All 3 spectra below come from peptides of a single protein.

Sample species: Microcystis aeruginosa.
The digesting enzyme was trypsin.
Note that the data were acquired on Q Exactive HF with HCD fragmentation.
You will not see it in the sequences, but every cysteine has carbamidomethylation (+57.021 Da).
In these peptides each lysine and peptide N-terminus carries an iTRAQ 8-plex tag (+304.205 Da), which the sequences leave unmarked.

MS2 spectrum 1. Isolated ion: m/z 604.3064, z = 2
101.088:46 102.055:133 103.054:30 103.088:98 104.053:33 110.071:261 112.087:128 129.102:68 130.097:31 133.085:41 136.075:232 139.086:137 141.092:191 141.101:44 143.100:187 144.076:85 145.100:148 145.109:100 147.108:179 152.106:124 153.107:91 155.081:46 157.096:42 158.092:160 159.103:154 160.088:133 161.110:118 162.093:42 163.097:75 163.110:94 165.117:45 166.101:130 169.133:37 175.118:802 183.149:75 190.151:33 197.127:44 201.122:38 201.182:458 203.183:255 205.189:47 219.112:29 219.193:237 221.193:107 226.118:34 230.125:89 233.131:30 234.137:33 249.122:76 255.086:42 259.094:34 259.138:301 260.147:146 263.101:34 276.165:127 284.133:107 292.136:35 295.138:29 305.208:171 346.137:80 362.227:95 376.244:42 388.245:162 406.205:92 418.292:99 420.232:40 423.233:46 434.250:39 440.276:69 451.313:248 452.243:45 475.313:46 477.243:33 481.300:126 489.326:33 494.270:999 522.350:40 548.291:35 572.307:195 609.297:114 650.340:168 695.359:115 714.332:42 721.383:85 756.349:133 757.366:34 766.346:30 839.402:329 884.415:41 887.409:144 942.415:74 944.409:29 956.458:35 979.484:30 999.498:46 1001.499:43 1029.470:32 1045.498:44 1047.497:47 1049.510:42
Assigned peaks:
mz,ion
175.118,y(1) +R
276.165,y(2) +T
423.233,y(3) +F
494.270,y(4) +A
609.297,y(5) +D
452.243,b(1) +M[Oxidation]
714.332,b(3) +FD
158.092,y(1)-NH3
259.138,y(2)-NH3
406.205,y(3)-NH3
477.243,y(4)-NH3
650.340,b(3)-CH4SO
721.383,b(4)-CH4SO
572.307,precursor-CH4SO²⁺
104.053,immonium M
112.087,immonium R-NH3
Proposed sequence: M[Oxidation]FDAFTR
P(correct): 99%
Other contenders: nothing close

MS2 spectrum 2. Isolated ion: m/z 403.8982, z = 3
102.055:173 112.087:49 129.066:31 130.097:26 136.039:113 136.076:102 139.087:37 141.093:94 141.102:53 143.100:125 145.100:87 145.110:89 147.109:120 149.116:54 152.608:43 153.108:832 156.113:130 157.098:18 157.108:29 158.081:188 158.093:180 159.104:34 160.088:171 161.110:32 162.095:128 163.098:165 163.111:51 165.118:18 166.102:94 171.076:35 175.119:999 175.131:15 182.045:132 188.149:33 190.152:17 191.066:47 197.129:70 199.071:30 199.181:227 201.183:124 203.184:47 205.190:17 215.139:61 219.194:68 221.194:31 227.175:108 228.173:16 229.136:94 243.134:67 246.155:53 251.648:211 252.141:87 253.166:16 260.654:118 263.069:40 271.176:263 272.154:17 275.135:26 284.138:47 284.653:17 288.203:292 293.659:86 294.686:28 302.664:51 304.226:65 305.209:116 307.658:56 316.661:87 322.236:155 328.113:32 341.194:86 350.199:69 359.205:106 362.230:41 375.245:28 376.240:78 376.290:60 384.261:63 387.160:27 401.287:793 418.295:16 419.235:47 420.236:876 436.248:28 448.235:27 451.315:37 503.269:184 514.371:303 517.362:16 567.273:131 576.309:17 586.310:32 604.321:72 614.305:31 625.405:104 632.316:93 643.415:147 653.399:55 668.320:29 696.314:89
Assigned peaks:
mz,ion
175.119,y(1) +R
288.203,y(2) +L
401.287,y(3) +I
514.371,y(4) +I
643.415,y(5) +E
420.236,b(1) +D
567.273,b(2) +M[Oxidation]
696.314,b(3) +E
157.108,y(1)-H2O
158.093,y(1)-NH3
271.176,y(2)-NH3
384.261,y(3)-NH3
625.405,y(5)-H2O
632.316,b(3)-CH4SO
668.320,a(3)
102.055,immonium E
112.087,immonium R-NH3
Proposed sequence: DM[Oxidation]EIILR
P(correct): 99%
Other contenders: nothing close

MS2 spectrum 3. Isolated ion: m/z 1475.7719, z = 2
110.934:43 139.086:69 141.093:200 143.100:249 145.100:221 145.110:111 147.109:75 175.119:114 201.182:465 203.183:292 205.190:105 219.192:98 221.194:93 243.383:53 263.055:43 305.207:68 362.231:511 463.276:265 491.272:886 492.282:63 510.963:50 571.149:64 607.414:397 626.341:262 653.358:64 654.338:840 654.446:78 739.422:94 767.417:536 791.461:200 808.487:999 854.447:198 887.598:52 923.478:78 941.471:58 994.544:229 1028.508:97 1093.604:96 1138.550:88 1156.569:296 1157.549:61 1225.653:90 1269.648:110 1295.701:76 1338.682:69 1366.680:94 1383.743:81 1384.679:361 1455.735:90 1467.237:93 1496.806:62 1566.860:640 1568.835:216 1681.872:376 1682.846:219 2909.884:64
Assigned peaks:
mz,ion
175.119,y(1) +R
607.414,y(2) +K
808.487,y(4) +SN
994.544,y(6) +AD
1093.604,y(7) +V
1295.701,y(9) +AM
1566.860,y(12) +ALS
1681.872,y(13) +D
362.231,b(1) +G
491.272,b(2) +E
654.338,b(3) +Y
767.417,b(4) +L
854.447,b(5) +S
941.471,b(6) +S
1028.508,b(7) +S
1156.569,b(8) +Q
1269.648,b(9) +L
1384.679,b(10) +D
1455.735,b(11) +A
791.461,y(4)-NH3
923.478,b(6)-H2O
1138.550,b(8)-H2O
1366.680,b(10)-H2O
463.276,a(2)
626.341,a(3)
739.422,a(4)
1467.237,precursor-NH3²⁺
Proposed sequence: GEYLSSSQLDALSAMVADSNKR
P(correct): 99%
Other contenders: nothing close

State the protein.
Phycocyanin beta subunit (cpcB1, B0JHB5).

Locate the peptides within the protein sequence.
MFDAFTR (1-7), GEYLSSSQLDALSAMVADSNKR (16-37), DMEIILR (85-91).

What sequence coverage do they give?
In residues: 36 of 172, or 21%.